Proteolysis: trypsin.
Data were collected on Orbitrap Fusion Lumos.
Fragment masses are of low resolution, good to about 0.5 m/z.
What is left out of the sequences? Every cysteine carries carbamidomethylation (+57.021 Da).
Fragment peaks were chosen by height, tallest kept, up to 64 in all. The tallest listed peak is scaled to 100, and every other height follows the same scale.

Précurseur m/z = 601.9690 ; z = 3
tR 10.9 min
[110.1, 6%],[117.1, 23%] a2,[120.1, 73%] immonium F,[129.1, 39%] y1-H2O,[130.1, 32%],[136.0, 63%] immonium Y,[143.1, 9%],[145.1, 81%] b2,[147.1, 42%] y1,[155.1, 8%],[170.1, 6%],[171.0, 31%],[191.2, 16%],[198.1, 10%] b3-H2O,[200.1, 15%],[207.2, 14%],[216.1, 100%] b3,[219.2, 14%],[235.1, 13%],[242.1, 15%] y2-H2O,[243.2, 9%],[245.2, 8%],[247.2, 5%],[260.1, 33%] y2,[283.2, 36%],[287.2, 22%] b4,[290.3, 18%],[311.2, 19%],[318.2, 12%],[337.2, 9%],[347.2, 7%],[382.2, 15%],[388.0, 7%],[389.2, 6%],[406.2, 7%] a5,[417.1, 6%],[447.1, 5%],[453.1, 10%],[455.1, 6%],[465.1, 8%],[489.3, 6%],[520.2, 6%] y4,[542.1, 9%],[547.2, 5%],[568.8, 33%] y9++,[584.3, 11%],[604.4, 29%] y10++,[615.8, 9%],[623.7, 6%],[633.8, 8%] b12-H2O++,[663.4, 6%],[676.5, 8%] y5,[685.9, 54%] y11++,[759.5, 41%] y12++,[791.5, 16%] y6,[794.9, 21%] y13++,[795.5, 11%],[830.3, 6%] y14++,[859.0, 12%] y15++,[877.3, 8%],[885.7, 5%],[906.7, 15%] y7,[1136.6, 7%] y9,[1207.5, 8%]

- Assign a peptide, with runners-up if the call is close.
  SGAAFYATEDDRFILK
Probability: 0.99